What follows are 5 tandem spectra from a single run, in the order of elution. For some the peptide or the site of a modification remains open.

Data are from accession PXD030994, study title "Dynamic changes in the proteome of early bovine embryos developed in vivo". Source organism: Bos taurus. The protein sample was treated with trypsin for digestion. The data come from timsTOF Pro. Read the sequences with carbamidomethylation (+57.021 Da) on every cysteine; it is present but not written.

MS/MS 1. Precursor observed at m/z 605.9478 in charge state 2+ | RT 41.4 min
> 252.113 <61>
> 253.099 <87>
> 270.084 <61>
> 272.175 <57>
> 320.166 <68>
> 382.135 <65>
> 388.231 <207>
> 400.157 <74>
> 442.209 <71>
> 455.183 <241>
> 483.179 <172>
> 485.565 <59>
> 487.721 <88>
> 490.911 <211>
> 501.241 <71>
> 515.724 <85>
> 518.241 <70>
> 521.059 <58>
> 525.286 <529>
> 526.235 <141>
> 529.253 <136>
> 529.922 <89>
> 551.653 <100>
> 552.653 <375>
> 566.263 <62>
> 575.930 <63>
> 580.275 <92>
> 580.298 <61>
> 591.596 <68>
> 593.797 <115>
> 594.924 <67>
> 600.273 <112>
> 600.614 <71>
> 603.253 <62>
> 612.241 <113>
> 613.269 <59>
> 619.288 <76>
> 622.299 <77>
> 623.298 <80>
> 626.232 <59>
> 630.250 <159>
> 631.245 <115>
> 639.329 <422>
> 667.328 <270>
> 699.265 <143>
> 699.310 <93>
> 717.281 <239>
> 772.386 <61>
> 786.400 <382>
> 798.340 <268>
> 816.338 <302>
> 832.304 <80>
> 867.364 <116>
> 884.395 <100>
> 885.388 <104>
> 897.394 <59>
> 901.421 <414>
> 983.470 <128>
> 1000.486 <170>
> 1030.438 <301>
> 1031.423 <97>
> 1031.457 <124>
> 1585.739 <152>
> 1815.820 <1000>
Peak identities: none
Ranking: unidentified
Measured neutral mass: 1209.881 Da

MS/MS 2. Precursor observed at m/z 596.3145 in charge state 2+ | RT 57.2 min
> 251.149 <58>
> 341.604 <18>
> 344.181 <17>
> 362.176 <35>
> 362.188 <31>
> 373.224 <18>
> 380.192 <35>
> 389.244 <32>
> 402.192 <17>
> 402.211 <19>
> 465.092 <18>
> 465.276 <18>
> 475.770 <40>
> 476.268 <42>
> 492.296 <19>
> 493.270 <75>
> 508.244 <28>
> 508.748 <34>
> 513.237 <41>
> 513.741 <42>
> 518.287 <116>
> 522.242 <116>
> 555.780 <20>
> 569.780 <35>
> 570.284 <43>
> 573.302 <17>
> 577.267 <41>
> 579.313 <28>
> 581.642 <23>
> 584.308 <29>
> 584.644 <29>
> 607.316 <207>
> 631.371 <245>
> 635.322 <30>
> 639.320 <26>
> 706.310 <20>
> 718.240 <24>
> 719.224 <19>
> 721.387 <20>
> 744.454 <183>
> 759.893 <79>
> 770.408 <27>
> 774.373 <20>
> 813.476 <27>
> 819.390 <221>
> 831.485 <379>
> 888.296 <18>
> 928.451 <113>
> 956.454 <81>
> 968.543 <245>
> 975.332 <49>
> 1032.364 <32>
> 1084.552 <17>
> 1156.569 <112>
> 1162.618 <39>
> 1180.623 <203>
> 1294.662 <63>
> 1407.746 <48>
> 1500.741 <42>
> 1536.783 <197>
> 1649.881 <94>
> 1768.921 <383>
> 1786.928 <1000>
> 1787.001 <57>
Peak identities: none
Ranking: no reliable match
Measured neutral mass: 1190.614 Da

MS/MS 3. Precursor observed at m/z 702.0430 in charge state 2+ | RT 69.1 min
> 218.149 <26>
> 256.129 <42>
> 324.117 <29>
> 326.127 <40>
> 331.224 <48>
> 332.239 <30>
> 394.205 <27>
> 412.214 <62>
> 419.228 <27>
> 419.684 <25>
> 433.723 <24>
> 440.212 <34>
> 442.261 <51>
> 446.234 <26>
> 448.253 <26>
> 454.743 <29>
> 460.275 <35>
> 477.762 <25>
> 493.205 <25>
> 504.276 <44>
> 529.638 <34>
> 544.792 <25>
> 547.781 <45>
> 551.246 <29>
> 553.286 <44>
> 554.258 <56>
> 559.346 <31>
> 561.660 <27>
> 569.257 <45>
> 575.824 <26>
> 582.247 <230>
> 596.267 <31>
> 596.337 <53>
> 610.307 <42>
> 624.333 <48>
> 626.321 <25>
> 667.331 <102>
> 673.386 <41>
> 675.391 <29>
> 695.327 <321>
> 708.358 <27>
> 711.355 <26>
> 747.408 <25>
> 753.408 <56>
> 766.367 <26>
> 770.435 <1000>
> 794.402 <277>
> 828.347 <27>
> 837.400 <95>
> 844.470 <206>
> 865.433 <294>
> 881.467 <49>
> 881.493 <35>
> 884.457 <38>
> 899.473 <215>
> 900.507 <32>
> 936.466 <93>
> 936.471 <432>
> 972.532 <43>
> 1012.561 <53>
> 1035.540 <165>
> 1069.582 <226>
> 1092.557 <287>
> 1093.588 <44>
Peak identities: none
Ranking: no peptide assigned
Measured neutral mass: 1402.071 Da

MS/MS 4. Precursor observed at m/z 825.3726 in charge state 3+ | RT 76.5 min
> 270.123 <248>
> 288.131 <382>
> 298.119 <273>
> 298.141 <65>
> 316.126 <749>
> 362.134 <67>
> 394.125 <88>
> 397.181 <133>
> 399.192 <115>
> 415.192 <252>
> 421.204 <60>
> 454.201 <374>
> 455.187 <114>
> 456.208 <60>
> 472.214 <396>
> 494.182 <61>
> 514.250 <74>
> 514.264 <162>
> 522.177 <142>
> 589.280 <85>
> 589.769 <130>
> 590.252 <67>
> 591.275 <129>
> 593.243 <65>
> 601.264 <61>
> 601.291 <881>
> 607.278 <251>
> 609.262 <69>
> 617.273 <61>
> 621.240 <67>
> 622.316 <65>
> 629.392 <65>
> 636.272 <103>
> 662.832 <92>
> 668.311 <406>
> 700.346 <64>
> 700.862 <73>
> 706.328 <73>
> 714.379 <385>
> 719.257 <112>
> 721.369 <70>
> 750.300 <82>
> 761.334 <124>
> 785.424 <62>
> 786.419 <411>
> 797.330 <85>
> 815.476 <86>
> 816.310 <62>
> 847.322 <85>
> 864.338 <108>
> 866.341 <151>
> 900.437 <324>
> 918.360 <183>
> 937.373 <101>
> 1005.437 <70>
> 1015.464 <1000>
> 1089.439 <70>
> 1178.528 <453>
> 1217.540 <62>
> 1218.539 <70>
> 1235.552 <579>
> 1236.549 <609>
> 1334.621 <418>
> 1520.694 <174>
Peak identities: none
Ranking: unassigned
Measured neutral mass: 2473.096 Da
Seems to contain ions of: EWVGYDDAISFGYK/2 at m/z 825.37, with y_4 (514.264) | y_6 (714.379) | y_7 (785.424) | y_11 (1235.552) | y_12 (1334.621)

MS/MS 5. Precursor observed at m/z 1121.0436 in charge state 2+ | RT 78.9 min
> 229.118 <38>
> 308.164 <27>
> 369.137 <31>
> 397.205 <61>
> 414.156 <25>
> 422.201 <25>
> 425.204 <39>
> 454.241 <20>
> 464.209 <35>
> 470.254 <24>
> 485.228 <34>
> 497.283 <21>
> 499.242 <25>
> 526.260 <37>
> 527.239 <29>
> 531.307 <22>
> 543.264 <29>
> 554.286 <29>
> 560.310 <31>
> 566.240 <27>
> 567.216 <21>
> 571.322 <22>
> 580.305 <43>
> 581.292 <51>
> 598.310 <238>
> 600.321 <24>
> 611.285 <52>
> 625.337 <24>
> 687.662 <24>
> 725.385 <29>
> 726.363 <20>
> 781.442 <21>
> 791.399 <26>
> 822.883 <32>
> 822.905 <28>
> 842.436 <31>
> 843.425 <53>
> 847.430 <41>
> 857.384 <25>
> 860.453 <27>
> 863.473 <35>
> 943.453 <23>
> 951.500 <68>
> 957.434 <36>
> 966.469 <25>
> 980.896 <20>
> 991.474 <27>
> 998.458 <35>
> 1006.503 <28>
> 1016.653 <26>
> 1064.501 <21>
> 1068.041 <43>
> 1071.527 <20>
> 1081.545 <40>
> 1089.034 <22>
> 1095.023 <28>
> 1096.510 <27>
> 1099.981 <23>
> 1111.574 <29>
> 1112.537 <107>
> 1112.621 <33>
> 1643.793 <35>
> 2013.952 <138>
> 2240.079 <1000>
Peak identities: none
Ranking: no confident match
Measured neutral mass: 2240.073 Da